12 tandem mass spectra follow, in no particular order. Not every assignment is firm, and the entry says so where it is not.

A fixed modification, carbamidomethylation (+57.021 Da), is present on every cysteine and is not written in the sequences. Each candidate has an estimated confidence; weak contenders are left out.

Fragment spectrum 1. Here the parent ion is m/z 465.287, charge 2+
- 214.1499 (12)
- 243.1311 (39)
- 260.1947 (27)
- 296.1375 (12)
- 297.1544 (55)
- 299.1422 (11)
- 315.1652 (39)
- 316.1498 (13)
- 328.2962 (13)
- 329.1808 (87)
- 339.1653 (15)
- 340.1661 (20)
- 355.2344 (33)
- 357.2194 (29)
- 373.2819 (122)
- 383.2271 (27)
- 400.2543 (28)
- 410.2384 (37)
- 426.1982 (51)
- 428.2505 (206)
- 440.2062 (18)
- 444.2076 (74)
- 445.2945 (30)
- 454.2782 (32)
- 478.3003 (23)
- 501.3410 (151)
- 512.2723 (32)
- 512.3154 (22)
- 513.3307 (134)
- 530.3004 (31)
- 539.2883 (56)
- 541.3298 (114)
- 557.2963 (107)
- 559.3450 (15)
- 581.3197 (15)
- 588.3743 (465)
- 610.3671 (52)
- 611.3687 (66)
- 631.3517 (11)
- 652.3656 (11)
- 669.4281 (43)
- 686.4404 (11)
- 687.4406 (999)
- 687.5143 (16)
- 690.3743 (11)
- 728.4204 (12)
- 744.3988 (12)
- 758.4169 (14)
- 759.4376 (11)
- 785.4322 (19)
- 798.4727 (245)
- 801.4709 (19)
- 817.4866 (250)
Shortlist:
1. LEVSQILK [80%]
2. none of these [20%]
Peaks accounted for:
- 687.4406: y6
- 588.3743: y5
- 798.4727: y7-18
- 428.2505: int. VSQI
- 501.3410: y4
- 373.2819: y3
- 557.2963: b5
- 329.1808: int. SQI
- 444.2076: int. EVSQ
- 539.2883: b5-18
- 297.1544: int. VSQ-18
- 669.4281: y6-18
- 315.1652: int. VSQ
- 243.1311: b2
- 355.2344: int. QIL
- 260.1947: y2
- 316.1498: int. EVS
- 652.3656: b6-18

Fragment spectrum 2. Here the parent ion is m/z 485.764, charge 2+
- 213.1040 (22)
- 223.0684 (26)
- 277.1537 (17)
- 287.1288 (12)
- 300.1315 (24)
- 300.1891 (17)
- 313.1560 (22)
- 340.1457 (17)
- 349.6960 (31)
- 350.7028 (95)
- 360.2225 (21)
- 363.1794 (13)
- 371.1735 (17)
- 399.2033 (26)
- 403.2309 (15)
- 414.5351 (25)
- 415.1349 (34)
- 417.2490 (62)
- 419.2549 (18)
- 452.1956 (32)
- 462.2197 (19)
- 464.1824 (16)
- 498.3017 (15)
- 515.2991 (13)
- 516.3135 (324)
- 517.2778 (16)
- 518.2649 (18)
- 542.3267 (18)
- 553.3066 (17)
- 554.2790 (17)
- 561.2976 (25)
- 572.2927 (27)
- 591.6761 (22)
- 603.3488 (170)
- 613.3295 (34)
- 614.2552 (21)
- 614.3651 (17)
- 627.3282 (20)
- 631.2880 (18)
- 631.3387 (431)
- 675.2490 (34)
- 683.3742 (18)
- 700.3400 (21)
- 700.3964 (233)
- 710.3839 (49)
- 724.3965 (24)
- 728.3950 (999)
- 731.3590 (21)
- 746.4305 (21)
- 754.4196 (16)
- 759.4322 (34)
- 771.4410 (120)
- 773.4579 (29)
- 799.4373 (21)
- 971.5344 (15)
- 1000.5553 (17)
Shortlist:
1. ELPDVLER [80%]
2. none of these [20%]
Peaks accounted for:
- 728.3950: y6
- 631.3387: y5
- 516.3135: y4
- 417.2490: y3
- 710.3839: y6-18
- 613.3295: y5-18
- 554.2790: b5
- 498.3017: y4-18

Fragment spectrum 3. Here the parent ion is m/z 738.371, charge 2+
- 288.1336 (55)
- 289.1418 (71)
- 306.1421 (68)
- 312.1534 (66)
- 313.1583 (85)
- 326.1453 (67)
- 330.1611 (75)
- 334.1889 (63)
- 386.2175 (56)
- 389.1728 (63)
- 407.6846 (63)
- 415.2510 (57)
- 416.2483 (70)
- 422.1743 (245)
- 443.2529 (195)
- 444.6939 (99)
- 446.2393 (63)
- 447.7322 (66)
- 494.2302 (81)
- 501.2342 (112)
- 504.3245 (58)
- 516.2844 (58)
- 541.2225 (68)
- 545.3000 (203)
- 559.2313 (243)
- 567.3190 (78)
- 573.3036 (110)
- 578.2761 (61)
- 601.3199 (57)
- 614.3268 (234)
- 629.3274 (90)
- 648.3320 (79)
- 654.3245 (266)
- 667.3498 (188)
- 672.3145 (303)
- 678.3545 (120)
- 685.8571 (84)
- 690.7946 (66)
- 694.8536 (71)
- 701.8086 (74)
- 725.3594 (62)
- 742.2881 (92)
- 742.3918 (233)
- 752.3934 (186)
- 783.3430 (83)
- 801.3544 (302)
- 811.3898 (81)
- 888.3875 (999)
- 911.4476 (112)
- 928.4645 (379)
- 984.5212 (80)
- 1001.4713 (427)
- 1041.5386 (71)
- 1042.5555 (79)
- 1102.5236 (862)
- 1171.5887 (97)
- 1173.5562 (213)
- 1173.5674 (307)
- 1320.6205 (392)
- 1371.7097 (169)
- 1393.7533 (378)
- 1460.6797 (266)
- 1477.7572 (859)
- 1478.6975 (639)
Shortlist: unassigned

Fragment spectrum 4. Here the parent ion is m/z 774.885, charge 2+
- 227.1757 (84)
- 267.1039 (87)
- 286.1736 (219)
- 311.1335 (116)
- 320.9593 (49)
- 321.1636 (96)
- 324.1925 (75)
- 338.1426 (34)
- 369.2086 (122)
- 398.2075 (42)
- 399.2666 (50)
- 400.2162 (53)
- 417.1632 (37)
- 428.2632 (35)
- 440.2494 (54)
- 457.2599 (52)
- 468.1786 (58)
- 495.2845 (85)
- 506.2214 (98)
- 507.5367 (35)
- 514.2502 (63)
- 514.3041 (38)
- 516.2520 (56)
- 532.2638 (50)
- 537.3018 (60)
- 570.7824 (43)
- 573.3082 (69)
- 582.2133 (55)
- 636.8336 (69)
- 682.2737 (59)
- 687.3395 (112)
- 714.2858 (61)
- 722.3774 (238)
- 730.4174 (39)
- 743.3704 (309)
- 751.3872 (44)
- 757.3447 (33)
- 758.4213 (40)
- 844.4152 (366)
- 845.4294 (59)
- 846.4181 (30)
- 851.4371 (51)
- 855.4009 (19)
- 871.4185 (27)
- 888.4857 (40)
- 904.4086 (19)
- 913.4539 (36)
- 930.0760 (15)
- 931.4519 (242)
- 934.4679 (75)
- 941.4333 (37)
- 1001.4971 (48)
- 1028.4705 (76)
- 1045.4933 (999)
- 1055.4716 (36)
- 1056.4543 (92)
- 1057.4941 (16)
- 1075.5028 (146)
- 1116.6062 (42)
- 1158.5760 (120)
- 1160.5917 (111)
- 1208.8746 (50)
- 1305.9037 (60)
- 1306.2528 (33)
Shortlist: no peptide assigned

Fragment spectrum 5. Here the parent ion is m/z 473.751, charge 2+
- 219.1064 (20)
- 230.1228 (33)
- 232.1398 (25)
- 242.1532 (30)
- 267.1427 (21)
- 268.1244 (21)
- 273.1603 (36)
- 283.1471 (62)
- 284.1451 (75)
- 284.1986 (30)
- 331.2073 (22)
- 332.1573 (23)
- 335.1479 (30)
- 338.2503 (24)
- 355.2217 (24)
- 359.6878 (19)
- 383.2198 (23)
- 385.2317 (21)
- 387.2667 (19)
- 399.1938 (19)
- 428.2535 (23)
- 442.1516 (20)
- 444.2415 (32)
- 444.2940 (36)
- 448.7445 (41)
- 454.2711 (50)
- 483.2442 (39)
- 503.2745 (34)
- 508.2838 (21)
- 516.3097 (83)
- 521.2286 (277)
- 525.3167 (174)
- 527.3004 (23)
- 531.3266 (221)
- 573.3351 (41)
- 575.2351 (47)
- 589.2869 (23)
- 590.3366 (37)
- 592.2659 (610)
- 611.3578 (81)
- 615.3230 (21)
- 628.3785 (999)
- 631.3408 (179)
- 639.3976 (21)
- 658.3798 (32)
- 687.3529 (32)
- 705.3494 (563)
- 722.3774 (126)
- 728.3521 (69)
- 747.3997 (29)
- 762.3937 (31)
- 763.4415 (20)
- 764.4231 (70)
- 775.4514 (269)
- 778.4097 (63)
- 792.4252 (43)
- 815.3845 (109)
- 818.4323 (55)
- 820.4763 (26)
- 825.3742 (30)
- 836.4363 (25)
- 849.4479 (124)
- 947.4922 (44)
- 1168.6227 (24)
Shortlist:
1. GALLAWCR [95%]
Calculated mass: 945.4855 Da
Bond coverage: 5 of 7
Protein: MICAL-like protein 1 (MICALL1, Q8N3F8)
Taxon: Homo sapiens
Peaks accounted for:
- 592.2659: y4
- 705.3494: y5
- 521.2286: y3
- 818.4323: y6
- 575.2351: y4-17
- 335.1479: y2

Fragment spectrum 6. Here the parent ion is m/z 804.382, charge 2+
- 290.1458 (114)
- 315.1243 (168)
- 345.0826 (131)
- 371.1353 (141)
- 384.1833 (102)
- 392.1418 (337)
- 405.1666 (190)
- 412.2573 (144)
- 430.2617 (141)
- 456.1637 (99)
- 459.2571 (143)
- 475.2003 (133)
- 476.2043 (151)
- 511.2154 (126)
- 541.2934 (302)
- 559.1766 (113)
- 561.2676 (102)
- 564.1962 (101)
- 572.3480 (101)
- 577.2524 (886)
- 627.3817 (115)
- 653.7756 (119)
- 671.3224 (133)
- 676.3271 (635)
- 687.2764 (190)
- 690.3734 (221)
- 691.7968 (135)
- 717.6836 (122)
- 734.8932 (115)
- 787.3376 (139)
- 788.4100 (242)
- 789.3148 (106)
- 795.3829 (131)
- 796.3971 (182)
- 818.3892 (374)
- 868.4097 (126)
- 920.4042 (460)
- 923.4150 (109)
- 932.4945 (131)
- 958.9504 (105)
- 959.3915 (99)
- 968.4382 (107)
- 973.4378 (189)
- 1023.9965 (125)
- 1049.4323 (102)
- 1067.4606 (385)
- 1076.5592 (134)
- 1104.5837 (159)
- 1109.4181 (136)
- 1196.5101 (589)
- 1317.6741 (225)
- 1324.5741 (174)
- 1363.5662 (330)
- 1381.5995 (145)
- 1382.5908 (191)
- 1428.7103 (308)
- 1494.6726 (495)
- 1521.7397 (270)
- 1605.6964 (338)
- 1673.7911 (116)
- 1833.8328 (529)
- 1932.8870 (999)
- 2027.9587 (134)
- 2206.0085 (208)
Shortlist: none found

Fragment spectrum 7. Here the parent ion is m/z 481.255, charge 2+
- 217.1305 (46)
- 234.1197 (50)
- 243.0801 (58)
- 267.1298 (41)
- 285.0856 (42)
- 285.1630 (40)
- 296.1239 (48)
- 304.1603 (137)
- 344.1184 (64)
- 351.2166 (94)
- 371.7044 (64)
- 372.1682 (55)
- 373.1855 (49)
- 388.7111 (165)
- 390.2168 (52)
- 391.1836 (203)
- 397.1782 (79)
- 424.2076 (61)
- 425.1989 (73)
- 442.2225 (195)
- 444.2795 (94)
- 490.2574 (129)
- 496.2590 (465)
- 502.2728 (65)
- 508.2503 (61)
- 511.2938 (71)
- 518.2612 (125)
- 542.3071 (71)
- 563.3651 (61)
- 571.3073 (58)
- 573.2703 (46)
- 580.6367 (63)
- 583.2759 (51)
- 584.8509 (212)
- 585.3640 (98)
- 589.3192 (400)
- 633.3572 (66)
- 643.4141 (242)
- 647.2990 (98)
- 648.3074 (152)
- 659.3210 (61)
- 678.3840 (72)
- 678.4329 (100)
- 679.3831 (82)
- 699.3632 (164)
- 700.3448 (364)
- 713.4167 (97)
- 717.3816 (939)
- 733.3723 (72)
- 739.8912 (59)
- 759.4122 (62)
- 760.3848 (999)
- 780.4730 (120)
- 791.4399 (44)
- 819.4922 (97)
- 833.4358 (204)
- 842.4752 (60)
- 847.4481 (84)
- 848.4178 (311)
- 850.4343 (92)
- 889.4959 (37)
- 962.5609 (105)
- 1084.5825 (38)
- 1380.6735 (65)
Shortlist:
1. IMQVVDEK [90%]
Calculated mass: 960.4950 Da
Bond coverage: 5 of 7
Protein: Acid ceramidase (ASAH1, Q13510)
Taxon: Homo sapiens
Peaks accounted for:
- 717.3816: y6
- 589.3192: y5
- 700.3448: y6-17
- 848.4178: y7
- 391.1836: y3
- 699.3632: y6-18
- 490.2574: y4
- 571.3073: y5-18
- 373.1855: b3

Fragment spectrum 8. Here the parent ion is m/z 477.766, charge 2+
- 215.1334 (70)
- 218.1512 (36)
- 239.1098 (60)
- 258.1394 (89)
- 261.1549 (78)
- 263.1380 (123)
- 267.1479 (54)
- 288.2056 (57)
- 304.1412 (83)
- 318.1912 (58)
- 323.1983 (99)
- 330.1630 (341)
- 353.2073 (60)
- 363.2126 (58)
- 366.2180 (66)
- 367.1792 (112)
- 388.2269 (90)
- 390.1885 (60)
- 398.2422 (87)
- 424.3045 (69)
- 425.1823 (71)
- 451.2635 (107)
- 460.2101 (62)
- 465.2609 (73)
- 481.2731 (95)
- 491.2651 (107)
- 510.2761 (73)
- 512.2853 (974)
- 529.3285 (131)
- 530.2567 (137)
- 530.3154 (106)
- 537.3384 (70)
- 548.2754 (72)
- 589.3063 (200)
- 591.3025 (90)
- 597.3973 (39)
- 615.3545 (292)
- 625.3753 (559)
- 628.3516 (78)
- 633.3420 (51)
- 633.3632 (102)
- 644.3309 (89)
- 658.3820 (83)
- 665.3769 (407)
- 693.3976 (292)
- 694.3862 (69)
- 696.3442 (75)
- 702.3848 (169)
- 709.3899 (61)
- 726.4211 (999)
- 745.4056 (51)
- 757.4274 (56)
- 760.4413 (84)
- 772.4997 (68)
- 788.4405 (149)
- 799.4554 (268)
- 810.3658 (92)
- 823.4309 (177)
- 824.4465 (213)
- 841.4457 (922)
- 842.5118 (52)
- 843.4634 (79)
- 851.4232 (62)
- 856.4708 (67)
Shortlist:
1. LDTIFFAK [70%]
2. none of these [30%]
Peaks accounted for:
- 726.4211: y6
- 512.2853: y4
- 841.4457: y7
- 625.3753: y5
- 330.1630: b3
- 823.4309: y7-18
- 709.3899: y6-17
- 218.1512: y2

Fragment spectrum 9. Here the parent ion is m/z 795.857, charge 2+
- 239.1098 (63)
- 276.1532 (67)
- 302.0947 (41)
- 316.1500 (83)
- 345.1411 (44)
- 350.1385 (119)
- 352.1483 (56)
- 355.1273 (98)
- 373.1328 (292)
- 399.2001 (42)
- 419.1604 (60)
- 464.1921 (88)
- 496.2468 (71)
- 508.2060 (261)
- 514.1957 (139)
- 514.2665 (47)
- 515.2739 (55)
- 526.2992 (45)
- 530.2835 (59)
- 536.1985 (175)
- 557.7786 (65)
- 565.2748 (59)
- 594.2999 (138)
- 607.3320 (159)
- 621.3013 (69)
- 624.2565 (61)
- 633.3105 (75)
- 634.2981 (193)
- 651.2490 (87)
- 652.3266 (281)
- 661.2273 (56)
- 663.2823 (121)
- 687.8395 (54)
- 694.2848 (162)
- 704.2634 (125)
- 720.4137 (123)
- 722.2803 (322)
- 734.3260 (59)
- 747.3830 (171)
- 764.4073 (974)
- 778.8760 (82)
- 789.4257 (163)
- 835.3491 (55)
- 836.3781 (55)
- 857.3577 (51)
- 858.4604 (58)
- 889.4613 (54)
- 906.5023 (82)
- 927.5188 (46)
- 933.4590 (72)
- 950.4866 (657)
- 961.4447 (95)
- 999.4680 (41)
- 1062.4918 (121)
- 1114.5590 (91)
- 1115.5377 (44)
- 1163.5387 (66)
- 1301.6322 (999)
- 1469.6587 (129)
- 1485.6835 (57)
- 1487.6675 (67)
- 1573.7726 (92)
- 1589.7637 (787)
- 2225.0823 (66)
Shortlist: unknown

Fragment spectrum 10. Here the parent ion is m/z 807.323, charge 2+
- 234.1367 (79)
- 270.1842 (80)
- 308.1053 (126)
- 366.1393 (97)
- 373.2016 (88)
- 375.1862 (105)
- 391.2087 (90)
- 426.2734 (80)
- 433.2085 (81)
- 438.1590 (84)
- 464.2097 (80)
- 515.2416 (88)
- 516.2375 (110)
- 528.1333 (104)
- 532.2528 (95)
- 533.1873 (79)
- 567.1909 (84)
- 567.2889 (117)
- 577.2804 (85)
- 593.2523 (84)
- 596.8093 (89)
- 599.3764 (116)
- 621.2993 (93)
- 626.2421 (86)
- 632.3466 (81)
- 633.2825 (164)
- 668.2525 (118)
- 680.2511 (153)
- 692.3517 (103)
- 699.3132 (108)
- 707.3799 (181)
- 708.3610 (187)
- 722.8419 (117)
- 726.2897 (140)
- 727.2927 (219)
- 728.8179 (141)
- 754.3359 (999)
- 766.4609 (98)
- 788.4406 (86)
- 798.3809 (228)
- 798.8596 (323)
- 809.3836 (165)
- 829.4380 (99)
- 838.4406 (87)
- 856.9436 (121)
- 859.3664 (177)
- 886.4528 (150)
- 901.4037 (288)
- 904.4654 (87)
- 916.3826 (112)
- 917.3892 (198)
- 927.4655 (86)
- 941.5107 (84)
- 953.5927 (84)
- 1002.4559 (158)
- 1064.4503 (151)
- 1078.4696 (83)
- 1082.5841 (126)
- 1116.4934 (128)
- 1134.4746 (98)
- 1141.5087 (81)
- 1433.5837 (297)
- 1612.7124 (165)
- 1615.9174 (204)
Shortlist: no confident match

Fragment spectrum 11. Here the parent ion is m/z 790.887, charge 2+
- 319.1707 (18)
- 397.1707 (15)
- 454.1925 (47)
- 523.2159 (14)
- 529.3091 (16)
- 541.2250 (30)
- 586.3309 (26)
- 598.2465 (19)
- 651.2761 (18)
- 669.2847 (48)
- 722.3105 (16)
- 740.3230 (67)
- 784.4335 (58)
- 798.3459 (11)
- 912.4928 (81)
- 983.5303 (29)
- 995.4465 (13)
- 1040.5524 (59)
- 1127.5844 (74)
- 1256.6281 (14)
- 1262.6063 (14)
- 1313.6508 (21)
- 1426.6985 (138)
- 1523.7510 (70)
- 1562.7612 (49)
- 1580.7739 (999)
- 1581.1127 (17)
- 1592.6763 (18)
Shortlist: no peptide assigned

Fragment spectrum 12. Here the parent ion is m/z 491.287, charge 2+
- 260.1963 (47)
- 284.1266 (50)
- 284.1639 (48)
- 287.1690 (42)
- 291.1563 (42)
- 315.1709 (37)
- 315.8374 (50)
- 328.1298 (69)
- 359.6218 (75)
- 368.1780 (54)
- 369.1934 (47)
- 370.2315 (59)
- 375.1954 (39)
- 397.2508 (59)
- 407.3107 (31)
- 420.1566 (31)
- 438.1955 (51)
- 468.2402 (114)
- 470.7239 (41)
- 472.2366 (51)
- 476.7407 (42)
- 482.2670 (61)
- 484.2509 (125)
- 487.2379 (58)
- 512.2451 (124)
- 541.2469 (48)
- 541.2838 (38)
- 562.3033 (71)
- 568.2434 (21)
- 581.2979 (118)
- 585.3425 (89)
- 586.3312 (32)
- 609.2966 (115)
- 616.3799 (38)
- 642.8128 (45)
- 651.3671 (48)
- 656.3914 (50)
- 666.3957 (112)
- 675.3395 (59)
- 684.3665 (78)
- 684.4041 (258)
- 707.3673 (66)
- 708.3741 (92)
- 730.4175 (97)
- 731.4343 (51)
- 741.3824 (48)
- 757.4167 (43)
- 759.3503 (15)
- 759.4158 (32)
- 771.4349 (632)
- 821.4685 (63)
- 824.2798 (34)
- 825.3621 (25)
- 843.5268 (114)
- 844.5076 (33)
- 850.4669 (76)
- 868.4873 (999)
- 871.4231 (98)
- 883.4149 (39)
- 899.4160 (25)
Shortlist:
1. IPSVSTHIK [80%]
2. none of these [20%]
Peaks accounted for:
- 868.4873: y8
- 771.4349: y7
- 684.4041: y6
- 609.2966: int. PSVSTH
- 666.3957: y6-18
- 472.2366: int. PSVST
- 284.1639: y5-18^2
- 260.1963: y2

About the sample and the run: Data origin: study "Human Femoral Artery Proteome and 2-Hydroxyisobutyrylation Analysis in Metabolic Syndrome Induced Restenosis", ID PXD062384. The biological material was derived from Homo sapiens. Enzyme: trypsin. MS/MS acquired on timsTOF Pro. The peak lists were processed by MaxQuant, which moves fragments of known charge to their 1+ m/z.